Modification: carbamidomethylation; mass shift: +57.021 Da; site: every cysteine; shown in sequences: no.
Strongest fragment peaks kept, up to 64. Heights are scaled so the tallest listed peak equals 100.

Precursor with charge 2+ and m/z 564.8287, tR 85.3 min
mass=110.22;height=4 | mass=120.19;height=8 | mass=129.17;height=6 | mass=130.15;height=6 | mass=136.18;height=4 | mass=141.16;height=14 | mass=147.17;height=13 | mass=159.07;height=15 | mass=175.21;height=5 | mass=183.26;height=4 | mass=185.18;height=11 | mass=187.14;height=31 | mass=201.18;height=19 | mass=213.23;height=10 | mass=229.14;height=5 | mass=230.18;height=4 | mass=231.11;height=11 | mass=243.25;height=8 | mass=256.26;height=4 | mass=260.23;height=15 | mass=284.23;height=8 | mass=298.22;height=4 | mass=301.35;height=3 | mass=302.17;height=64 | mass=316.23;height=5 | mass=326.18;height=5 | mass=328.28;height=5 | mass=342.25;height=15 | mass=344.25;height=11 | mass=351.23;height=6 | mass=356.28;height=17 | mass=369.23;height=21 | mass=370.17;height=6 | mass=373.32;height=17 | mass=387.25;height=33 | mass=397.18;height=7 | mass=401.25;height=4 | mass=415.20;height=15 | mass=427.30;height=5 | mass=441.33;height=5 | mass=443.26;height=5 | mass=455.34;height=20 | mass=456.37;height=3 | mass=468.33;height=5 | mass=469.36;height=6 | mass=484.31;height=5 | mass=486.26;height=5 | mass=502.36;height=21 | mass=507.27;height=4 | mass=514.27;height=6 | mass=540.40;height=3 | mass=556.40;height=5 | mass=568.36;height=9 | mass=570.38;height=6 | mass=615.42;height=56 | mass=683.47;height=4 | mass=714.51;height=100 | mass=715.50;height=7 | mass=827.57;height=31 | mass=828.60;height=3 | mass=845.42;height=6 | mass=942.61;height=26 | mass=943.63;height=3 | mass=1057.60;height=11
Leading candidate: AN[+0.9840]DIVIELLK
Reliability: 99%
PTMs: deamidation on N2
Molecular formula: C51H89N11O17
Calculated mass: 1127.6438 Da
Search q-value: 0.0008
Peak assignments: 129.17 [y1-H2O] | 130.15 [y1-NH3] | 147.17 [y1] | 159.07 [a2] | 187.14 [b2] | 243.25 [y2-NH3] | 260.23 [y2] | 284.23 [b3-H2O] | 302.17 [b3] | 356.28 [y3-NH3] | 373.32 [y3] | 387.25 [a4] | 397.18 [b4-H2O] | 415.20 [b4] | 484.31 [y4-H2O] | 486.26 [a5] | 502.36 [y4] | 514.27 [b5] | 615.42 [y5] | 714.51 [y6] | 715.50 [y6 13C] | 827.57 [y7] | 828.60 [y7 13C] | 942.61 [y8] | 943.63 [y8 13C] | 1057.60 [y9]

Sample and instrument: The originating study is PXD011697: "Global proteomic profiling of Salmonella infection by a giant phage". Sample details: organism: Salmonella enterica serovar Typhimurium; material: cells; medium: M9CA medium with glucose. The protease here was trypsin. The instrument in this experiment was Orbitrap Fusion Lumos. Expect fragment mass errors of up to 0.5 m/z.